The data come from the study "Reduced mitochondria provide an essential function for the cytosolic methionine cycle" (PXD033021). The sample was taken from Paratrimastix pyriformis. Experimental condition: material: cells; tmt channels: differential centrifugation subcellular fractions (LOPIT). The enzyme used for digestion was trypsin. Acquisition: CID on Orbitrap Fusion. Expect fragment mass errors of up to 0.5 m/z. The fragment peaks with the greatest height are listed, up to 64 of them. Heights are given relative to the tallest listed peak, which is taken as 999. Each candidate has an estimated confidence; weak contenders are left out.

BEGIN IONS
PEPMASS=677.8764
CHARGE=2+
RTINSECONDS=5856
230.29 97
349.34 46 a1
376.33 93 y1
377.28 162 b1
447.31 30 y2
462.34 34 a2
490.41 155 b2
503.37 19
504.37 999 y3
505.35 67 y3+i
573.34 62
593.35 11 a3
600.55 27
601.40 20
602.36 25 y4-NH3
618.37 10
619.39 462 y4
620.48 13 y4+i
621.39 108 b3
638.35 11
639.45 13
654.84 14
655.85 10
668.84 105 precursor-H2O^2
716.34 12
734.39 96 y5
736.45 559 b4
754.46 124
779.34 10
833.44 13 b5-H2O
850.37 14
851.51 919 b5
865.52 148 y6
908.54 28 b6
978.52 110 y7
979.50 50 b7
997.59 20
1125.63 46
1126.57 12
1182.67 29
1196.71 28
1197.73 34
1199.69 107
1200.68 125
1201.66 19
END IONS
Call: [+229.1629]-FIMDN[+0.9840]GAK[+229.1629], probability 98%
Monoisotopic mass: 1353.7368 Da; Precursor mass error: +1.1 ppm; Share of listed intensity explained: 83%; Backbone bonds with an ion: 7 of 7; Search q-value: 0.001; Neutral mass: 1353.738 Da; Residues whose order the peaks leave open: none